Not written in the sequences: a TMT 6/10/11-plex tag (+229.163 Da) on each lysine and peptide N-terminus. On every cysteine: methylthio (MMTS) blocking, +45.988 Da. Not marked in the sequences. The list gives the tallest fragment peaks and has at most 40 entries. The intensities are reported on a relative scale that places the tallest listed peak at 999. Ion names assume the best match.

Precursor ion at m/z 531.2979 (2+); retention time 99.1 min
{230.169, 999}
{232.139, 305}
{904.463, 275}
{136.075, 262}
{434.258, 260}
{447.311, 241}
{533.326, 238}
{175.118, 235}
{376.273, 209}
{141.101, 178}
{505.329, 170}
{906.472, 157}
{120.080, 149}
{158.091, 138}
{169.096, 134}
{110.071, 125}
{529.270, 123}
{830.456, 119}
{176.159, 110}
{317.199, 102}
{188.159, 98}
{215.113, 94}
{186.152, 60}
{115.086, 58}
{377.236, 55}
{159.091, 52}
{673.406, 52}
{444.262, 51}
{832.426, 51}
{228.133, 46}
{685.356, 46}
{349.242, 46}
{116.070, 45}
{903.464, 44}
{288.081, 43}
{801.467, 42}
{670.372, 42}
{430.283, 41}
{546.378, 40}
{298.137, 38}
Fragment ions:
* 175.118 = y(1)
* 232.139 = y(2)
* 529.270 = y(5)
* 685.356 = y(7)
* 377.236 = b(1)
* 434.258 = b(2)
* 533.326 = b(3)
* 830.456 = b(6)
* 158.091 = y(1)-NH3
* 215.113 = y(2)-NH3
* 349.242 = a(1)
* 505.329 = a(3)
* 298.137 = internal PAE
* 120.080 = imm(F)
* 230.169 = intact tag
Top candidate: FGVPAEGR 99%
Modified residues: only the fixed ones | Elemental formula: C45[13C]4H77N12[15N]O13 | Calculated mass: 1060.5868 Da | Intensity explained: 54% | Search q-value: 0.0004 | Precursor neutral mass: 1060.581 Da | Order taken from the database: P4-E6

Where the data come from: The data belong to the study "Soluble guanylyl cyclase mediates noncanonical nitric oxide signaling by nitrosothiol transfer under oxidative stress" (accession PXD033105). Species in the dataset: Mus musculus and Rattus norvegicus. The peptides result from digestion with trypsin. Source instrument: Q Exactive HF.